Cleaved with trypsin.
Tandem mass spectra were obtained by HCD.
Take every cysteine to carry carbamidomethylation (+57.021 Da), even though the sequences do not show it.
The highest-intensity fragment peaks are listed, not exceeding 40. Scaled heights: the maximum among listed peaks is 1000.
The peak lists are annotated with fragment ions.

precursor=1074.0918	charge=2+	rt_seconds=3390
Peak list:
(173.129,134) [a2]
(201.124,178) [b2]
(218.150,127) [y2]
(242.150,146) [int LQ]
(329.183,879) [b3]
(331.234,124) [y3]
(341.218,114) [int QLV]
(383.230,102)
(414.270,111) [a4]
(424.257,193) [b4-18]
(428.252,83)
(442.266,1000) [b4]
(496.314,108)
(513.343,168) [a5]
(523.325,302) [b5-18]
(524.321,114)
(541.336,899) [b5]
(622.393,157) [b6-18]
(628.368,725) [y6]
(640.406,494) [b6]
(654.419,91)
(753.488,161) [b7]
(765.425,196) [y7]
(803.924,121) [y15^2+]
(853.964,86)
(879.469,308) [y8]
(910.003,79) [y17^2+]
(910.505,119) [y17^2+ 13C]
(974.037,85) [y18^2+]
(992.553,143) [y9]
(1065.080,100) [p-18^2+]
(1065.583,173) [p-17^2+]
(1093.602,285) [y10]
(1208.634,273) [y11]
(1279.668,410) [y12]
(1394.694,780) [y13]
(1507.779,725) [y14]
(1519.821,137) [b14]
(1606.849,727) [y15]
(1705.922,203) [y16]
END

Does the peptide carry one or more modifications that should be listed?
Yes, it bears deamidation on Q17.

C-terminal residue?
Lysine, written K.

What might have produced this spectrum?
1. SLQLVVLDADTINHPAQ[Deamidated]LAK (prob. 99%)

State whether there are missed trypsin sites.
None were missed.

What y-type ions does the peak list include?
y2, y3, y6, y7, y8, y9, y10, y11, y12, y13, y14, y15, y16, y17 and y18.